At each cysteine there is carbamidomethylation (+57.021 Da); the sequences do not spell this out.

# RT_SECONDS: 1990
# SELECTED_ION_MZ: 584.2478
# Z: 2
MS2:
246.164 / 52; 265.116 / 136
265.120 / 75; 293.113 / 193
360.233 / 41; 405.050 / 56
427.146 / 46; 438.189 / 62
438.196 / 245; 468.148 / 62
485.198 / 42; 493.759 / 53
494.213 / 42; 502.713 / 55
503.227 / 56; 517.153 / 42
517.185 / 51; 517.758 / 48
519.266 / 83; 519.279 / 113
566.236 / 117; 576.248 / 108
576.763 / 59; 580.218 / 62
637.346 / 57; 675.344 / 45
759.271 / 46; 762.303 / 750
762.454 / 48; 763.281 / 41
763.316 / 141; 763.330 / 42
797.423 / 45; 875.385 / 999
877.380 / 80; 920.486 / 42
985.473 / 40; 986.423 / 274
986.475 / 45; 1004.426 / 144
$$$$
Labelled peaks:
- y4, 519.266
- y5 +Y[+79.9663], 762.303
- y6 +L, 875.385
- y6(2+), 438.196
- y7 +E, 1004.426
- y7(2+), 502.713
- b2 +YE, 293.113
- y7-H2O, 986.423
- a2, 265.120
- internal LY[+79.9663]C, 517.153
Peptide candidates:
  YELY[+79.9663]CLAR - 0.99
Modifications: phosphorylation on Y4
Molecular formula: C49H75N12O17PS
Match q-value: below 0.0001

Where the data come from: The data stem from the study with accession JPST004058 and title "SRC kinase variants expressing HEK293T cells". The sample derives from Homo sapiens. The sample: strain: HEK293T; material: cell lysate; extract: TiO2 phosphopeptide enrichment. Proteins were proteolysed with trypsin.